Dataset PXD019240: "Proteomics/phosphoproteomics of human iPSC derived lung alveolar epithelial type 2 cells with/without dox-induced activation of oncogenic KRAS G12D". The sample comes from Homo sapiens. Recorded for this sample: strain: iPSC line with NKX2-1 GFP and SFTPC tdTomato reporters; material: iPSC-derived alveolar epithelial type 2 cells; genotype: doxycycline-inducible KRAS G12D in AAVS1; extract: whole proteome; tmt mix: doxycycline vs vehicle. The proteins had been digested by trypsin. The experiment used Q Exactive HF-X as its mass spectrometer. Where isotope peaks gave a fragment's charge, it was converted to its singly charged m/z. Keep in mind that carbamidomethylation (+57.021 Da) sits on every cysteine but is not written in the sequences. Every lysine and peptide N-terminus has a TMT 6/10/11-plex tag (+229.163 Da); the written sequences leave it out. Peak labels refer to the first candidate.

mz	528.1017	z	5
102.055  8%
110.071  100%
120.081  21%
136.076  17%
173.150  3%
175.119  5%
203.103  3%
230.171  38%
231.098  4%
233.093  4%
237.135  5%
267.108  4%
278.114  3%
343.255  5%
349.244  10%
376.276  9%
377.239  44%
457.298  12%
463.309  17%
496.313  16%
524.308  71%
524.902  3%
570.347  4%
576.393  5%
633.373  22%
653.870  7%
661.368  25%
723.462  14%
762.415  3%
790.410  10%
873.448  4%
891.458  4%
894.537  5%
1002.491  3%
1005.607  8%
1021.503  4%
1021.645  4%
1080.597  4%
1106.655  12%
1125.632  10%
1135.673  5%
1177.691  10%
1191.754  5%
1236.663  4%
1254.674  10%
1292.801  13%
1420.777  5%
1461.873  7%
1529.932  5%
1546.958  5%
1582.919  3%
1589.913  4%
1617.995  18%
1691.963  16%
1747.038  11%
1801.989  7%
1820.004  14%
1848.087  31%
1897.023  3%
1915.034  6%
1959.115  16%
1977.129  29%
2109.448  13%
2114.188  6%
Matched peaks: 376.276 = y1 +K | 463.309 = y2 +S | 576.393 = y3 +L | 723.462 = y4 +F | 1292.801 = y7 +PKD | 377.239 = b1 +F | 524.308 = b2 +F | 661.368 = b3 +H | 790.410 = b4 +E | 891.458 = b5 +T | 1959.115 = y13-17 | 873.448 = b5-18 | 1002.491 = b6-18 | 349.244 = a1 | 496.313 = a2 | 633.373 = a3 | 762.415 = a4 | 203.103 = int(ET-28) | 231.098 = int(ET) | 267.108 = int(HE) | 570.347 = int(PKD) | 102.055 = imm(E) | 110.071 = imm(H) | 120.081 = imm(F) | 230.171 = cleaved tag
First choice: FFHETEAPRPKDFLSK
Estimated confidence: very strong
Competing matches: nothing close
Monoisotopic mass: 2635.4731 Da; Intensity explained: 59%; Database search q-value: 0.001; Source protein: NADH dehydrogenase [ubiquinone] 1 alpha subcomplex subunit 6 (NDUFA6, P56556); Location: 106-121; Species: Homo sapiens; Precursor neutral mass: 2635.472 Da